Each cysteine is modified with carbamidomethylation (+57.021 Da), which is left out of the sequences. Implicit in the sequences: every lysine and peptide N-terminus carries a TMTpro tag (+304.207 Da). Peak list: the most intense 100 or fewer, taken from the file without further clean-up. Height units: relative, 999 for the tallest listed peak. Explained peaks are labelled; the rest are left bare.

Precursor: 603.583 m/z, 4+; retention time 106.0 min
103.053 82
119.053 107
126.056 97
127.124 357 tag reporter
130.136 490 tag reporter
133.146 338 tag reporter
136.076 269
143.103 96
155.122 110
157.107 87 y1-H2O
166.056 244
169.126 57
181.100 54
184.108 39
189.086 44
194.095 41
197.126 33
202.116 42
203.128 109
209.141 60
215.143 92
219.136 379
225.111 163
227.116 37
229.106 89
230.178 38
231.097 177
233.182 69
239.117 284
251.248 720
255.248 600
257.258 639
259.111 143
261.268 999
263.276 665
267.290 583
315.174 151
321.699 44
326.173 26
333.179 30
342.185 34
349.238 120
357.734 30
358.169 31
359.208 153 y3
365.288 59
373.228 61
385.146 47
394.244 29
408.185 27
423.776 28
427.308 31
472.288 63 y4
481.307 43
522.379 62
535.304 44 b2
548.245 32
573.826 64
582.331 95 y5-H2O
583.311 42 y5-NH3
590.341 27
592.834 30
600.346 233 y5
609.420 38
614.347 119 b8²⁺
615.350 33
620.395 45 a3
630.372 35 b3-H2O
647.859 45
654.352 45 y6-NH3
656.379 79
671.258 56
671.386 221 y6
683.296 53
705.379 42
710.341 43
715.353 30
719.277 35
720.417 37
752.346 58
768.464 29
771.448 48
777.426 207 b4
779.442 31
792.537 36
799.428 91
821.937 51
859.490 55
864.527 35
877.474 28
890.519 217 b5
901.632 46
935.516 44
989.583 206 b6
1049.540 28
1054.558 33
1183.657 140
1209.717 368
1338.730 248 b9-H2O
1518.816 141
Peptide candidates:
1. ETIELVHTEPTSVAQLPSR [99%]
Modifications: only the fixed ones
Theoretical neutral mass: 2410.3028 Da
Bonds covered: 9 of 18
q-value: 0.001
Residues the ladder does not order: E1-T2, I3-E4, H7-T8, E9-V13, P17-R19

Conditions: The sample comes from Cricetulus griseus. Experimental condition: run type: fraction series; strain: CHO-K1 GS; material: cells; extract: tryptic peptides, high pH reversed-phase fraction; fraction: fraction 2. Enzyme used for proteolysis: trypsin. Measured on timsTOF Pro.